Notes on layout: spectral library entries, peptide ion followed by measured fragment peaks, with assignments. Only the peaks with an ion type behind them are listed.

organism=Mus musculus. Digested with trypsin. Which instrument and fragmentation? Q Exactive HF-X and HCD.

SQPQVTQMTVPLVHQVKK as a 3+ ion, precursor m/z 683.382
147.113 14 y(1)+
199.071 13 b(2)-NH3+
216.098 55 b(2)+
325.187 36 internal PQV
426.234 10 internal PQVT
474.803 44 y(8)++
554.295 20 internal PQVTQ
575.334 7 internal PLVHQ
639.396 23 y(5)+
738.468 12 y(6)+
754.940 12 y(13)++
917.026 48 y(16)++
948.600 100 y(8)+
972.550 11 y(17)-NH3++
1047.672 11 y(9)+
1148.726 16 y(10)+
1279.759 12 y(11)+
1390.768 3 y(12)-NH3+
1407.825 5 y(12)+
1508.872 12 y(13)+
1607.945 7 y(14)+
Certainty: 99%

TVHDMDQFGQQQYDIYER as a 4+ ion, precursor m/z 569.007
158.093 95 y(1)-NH3+
175.119 70 y(1)+
201.124 42 b(2)+
304.163 16 y(2)+
338.181 16 b(3)+
350.142 14 b(6)++
453.208 20 b(4)+
467.225 83 y(3)+
580.314 81 y(4)+
695.335 100 y(5)+
858.398 66 y(6)+
986.457 19 y(7)+
1114.507 8 y(8)+
1159.480 7 b(10)+
Certainty: 90%

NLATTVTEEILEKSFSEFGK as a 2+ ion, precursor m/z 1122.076
200.139 55 a(2)+
228.134 100 b(2)+
299.171 70 b(3)+
351.203 39 y(3)+
382.206 16 b(4)-H2O+
400.221 28 b(4)+
483.256 47 b(5)-H2O+
567.274 25 y(5)+
582.324 28 b(6)-H2O+
801.375 49 y(7)+
802.378 49 y(7)+ iso1
929.470 50 y(8)+
941.461 15 b(9)-H2O+
959.463 19 b(9)+
972.995 16 y(17)++
973.495 28 y(17)++ iso1
1008.521 18 y(18)++
1009.014 33 y(18)++ iso1
1058.520 40 y(9)+
1171.602 51 y(10)+
1284.694 37 y(11)+
1413.720 39 y(12)+
1542.764 32 y(13)+
1643.816 93 y(14)+
1742.880 31 y(15)+
1843.927 25 y(16)+
1944.978 25 y(17)+
Certainty: 99%

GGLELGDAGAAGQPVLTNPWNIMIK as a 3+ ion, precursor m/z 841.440
186.088 12 internal GQ
197.129 39 internal PV
215.139 11 internal LT
228.134 36 b(3)+
243.134 15 internal LE
257.125 14 internal AGQ
260.196 12 y(2)+
310.212 12 internal PVL
329.182 14 a(4)+
357.177 34 b(4)+
391.237 21 y(3)+
398.182 21 internal NPW
442.267 14 a(5)+
451.253 14 y(7)++
470.261 21 b(5)+
504.325 11 y(4)+
508.275 6 y(8)++
527.278 6 b(6)+
618.366 14 y(5)+
642.306 20 b(7)+
695.340 10 b(8)-H2O+
755.388 13 internal PWNIMI
804.445 13 y(6)+
823.398 12 b(10)-H2O+
901.497 100 y(7)+
912.447 16 b(11)+
1015.537 33 y(8)+
1079.509 16 b(13)-H2O+
1097.519 47 b(13)+
1116.586 53 y(9)+
1229.670 42 y(10)+
1275.619 6 b(15)-H2O+
1293.647 9 b(15)+
1328.727 7 y(11)+
1408.779 11 y(12)-NH3+
1425.790 39 y(12)+
Certainty: 99%